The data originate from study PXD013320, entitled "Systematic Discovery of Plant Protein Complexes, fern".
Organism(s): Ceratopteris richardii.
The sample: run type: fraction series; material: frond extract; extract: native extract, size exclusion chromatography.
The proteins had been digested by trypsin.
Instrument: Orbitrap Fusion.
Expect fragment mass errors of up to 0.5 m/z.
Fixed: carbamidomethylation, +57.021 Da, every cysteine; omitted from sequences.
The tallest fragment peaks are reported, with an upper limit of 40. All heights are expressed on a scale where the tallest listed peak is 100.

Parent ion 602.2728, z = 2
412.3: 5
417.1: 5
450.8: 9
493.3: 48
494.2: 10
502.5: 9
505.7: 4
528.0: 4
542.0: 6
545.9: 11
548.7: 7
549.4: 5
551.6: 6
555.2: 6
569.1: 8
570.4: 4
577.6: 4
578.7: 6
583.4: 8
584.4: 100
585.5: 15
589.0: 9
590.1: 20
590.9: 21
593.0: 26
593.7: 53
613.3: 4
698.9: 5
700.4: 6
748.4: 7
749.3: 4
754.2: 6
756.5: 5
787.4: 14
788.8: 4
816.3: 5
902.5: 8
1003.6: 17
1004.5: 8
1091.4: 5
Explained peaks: y5 (613.3), y6 +S (700.4), y7 +S (787.4), y8 +D (902.5), y9 +T (1003.6), y9^2 (502.5), y10^2 +S (545.9), b4 (417.1), b7 +SSY (754.2), y9-H2O^2 (493.3), p-H2O^2 (593.7), y9 M+1 (1004.5)
Best candidate: LSTDSSYSSEK [99%]
Modifications: none
Molecular formula: C49H78N12O23
Calculated mass: 1202.5303 Da
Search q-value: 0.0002
Organism: Ceratopteris richardii
Measured neutral mass: 1202.531 Da